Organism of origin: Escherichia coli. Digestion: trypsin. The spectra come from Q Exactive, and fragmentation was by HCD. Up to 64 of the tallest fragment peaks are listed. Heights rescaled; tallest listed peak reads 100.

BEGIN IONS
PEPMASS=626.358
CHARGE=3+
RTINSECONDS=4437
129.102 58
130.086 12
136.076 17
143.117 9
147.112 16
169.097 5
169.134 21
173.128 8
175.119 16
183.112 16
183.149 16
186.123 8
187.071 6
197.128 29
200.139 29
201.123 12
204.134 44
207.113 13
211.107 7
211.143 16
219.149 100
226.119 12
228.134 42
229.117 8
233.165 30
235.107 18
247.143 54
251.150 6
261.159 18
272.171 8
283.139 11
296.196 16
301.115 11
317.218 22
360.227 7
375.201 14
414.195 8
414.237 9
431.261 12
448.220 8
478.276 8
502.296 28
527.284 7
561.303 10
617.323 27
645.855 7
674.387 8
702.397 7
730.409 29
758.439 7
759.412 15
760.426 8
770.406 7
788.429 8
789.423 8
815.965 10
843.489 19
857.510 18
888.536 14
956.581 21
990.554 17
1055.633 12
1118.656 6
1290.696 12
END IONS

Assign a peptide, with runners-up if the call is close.
VFLNIGDKFLLDANLGK - 99%

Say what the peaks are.
y1 (147.11), y2 (204.13), y3 (317.22), y4 (431.26), y5 (502.30), y6 (617.32), y7 (730.41), y8 (843.49), y9 (990.55), y10 (1118.66), y12 (1290.70), y12^2+ (645.86), y13^2+ (702.40), y15^2+ (815.97), b2 (247.14), b3 (360.23), y1-H2O (129.10), y1-NH3 (130.09), y2-H2O (186.12), y4-NH3 (414.24), a2 (219.15), int. DA (187.07), int. LN-CO (200.14), int. LD-CO (201.12), int. LN (228.13), int. LD (229.12), int. FL-CO (233.17), int. FL (261.16), int. DAN (301.12), int. FLN (375.20), int. LDAN (414.20), int. GDKF (448.22)

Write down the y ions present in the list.
y1, y2, y3, y4, y5, y6, y7, y8, y9, y10, y12, y13 and y15.

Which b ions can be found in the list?
b2 and b3.